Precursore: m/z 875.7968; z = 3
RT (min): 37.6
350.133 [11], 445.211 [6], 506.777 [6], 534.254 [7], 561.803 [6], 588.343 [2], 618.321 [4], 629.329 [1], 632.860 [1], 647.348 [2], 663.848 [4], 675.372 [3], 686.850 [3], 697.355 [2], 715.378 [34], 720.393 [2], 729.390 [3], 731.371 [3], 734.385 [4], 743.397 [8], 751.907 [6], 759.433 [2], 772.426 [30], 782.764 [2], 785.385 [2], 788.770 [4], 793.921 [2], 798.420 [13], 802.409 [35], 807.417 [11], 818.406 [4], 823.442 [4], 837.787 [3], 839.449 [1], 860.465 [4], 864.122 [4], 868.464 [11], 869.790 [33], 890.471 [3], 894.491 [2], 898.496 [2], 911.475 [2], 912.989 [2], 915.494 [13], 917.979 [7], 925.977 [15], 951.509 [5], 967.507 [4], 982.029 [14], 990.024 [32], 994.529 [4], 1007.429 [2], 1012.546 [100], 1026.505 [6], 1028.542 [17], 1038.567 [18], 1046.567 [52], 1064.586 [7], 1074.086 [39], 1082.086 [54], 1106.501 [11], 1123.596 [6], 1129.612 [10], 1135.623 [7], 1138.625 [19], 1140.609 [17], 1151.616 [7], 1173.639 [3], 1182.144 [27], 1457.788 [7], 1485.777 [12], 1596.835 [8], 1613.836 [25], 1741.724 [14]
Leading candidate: unidentified
Precursor neutral mass: 2624.369 Da

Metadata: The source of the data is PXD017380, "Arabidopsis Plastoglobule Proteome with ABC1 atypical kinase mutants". Taxon: Arabidopsis thaliana. Conditions of this sample: strain: Col-0; time: 2.5 weeks growth; medium: soil, 16 hour photoperiod. The enzyme used for digestion was trypsin. Analysis was carried out on Q Exactive.